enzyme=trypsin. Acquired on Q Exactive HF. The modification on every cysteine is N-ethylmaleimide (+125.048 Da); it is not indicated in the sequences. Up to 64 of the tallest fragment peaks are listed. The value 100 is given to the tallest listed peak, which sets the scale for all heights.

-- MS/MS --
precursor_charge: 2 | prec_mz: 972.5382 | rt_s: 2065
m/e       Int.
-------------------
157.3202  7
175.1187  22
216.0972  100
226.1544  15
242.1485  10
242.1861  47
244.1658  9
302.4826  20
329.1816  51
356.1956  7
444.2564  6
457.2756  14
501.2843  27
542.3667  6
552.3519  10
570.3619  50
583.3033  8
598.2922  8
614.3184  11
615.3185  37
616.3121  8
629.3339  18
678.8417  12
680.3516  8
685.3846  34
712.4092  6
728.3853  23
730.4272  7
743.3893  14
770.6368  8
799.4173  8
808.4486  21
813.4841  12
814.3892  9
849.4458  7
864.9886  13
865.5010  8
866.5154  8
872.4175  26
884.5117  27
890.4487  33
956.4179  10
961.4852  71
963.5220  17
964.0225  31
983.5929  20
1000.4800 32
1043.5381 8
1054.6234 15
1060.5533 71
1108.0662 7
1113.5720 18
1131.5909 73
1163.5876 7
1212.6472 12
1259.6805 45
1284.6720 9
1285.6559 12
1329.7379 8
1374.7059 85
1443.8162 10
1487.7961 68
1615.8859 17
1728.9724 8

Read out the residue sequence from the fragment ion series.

With a charge of 2+, the precursor at m/z 972.5382 amounts to 1943.062 Da as a neutral molecule.

y series | from C-terminus | start H2O + H+ (19.018):
y1 175.1187: +156.1009 = R
y(n) 501.2843: +326.1656 = a gap, left open
y(n) 615.3185: +114.0342 = N
y(n) 743.3893: +128.0708 = Q
y(n) 890.4487: +147.0594 = F
y(n) 961.4852: +71.0365 = A
y(n) 1060.5533: +99.0681 = V
y(n) 1131.5909: +71.0376 = A
y(n) 1259.6805: +128.0896 = K
y(n) 1374.7059: +115.0254 = D
y(n) 1487.7961: +113.0902 = L/I
y(n) 1615.8859: +128.0898 = K
y(n) 1728.9724: +113.0865 = L/I
Delta mass, final y ion to intact peptide (MH+): 215.10 = a gap (could be N + T, or Q + S, in either order)

In the b series, reading runs from the N-terminus and begins at a proton (1.007):
b2 216.0972: +215.0899 = a gap (could be N + T, or Q + S, in either order)
b3 329.1816: +113.0844 = L/I
b4 457.2756: +128.0940 = K
b5 570.3619: +113.0863 = L/I
b6 685.3846: +115.0227 = D
b7 813.4841: +128.0995 = K
b8 884.5117: +71.0276 = A
b9 983.5929: +99.0812 = V
b10 1054.6234: +71.0305 = A
b12 1329.7379: +275.1145 = a gap (could be F + Q, or K + M(+15.99), in either order)

From these steps alone: [gap 215.0899]LKLDKAVAFQN[gap 326.1656]R. Any L could be I.

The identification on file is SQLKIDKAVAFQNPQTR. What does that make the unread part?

SQ weighs 215.091, for the gap of 215.0899.
PQT weighs 326.159, for the gap of 326.1656.
Total: 1943.059 Da calculated, 1943.062 Da from the precursor.

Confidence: near certain
Assignments: 175.1187 y1, 216.0972 b2, 242.1485 internal-QL, 242.1861 internal-LK, 329.1816 b3, 457.2756 b4, 501.2843 y4, 542.3667 a5, 552.3519 b5-H2O, 570.3619 b5, 598.2922 y5-NH3, 615.3185 y5, 685.3846 b6, 743.3893 y6, 808.4486 y14 2+, 813.4841 b7, 864.9886 y15 2+, 866.5154 b8-H2O, 884.5117 b8, 890.4487 y7, 961.4852 y8, 963.5220 p-H2O 2+, 964.0225 p-NH3 2+, 983.5929 b9, 1043.5381 y9-NH3, 1054.6234 b10, 1060.5533 y9, 1113.5720 y10-H2O, 1131.5909 y10, 1259.6805 y11, 1329.7379 b12, 1374.7059 y12, 1487.7961 y13, 1615.8859 y14, 1728.9724 y15